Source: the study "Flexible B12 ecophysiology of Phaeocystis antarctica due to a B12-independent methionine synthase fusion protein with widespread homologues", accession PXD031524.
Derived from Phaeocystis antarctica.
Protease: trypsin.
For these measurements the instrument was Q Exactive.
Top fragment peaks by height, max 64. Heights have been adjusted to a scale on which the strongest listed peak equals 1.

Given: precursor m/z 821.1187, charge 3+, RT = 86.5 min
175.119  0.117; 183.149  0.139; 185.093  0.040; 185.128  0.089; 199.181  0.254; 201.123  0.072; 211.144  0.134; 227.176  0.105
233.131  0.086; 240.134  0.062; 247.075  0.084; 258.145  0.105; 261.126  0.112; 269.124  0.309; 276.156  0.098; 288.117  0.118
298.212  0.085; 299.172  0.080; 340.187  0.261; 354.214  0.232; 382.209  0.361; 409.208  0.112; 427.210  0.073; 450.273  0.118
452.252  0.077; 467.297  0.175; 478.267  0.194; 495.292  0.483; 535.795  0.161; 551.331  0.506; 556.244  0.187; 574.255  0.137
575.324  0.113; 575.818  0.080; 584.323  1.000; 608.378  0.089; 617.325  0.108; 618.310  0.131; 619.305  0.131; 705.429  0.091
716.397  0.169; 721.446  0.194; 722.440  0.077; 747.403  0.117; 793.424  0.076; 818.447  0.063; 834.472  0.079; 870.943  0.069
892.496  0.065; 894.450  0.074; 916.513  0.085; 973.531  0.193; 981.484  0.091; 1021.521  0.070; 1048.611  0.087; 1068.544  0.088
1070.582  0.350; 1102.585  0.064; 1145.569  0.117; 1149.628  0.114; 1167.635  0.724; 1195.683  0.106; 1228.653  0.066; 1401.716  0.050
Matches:
  LIPGNILPLESM[Oxidation]PPGTVVNQVEK (prob. 0.95)
Theoretical neutral mass: 2460.3298 Da
Error: +1.8 ppm
Source protein: Ribosomal protein L2 C-terminal domain-containing protein (PANT1444_LOCUS7450, A0A7S0EFU0)
Protein's organism: Phaeocystis antarctica
Neutral mass: 2460.334 Da
Termini: one end was not made by the enzyme
Order not fixed by the main ion series: P3-N5, P8-E10, S11-M12, T16-V17, N19-V21, E22-K23
Marked peaks:
* 183.149 = IP-28 internal
* 199.181 = a2
* 201.123 = TV internal
* 211.144 = IP internal
* 227.176 = b2
* 258.145 = y2-18
* 269.124 = PGN internal
* 276.156 = y2
* 340.187 = PLE internal
* 382.209 = IPGN internal
* 452.252 = PPGTV internal
* 467.297 = a5
* 478.267 = b5-17
* 495.292 = b5
* 535.795 = y10^2
* 574.255 = PLESM[Oxidation] internal
* 584.323 = y11^2
* 608.378 = b6
* 617.325 = y5
* 716.397 = y6
* 870.943 = y16^2
* 916.513 = y8
* 973.531 = y9
* 1070.582 = y10
* 1149.628 = y11-18
* 1167.635 = y11
* 1401.716 = y13